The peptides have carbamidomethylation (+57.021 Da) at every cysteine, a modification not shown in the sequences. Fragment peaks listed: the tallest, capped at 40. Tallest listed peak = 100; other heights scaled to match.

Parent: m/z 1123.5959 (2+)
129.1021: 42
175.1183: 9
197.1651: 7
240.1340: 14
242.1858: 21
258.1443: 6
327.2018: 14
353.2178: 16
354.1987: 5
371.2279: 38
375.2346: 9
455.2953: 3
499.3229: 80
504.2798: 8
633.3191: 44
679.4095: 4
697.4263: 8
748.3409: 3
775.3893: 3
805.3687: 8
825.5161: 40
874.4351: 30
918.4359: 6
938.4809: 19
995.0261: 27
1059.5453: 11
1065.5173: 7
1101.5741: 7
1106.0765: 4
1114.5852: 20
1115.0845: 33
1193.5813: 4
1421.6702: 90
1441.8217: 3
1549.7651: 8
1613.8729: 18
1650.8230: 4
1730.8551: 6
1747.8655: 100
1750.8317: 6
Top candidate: KELKPTKPMQFLGDEETVR
How sure: 99%
Mods: none
Elemental formula: C99H164N26O31S
Monoisotopic mass: 2245.1777 Da
Error: -0.2 ppm
From protein: Phosphoglycerate mutase 2 (PGAM2, P15259)
Residues the ladder does not order: P8-M9, F11-L12, T17-V18
What each peak is: y1 (175.12), b2-H2O (240.13), int. LK (242.19), b2 (258.14), int. KPT (327.20), b3-H2O (353.22), b3-NH3 (354.20), b3 (371.23), y3 (375.23), int. KPTK (455.30), b4 (499.32), y4 (504.28), y5 (633.32), b6-H2O (679.41), b6 (697.43), y6 (748.34), y13++ (775.39), y7 (805.37), b7 (825.52), y15++ (874.44), y16++ (938.48), y17++ (995.03), y18++ (1059.55), y9 (1065.52), parent-H2O++ (1114.59), parent-NH3++ (1115.08), y10 (1193.58), y12 (1421.67), b12 (1441.82), y13 (1549.77), b14 (1613.87), y14 (1650.82), y15-NH3 (1730.86), y15 (1747.87)

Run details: The sample under study is from Homo sapiens. The technique used to fragment the peptides was HCD.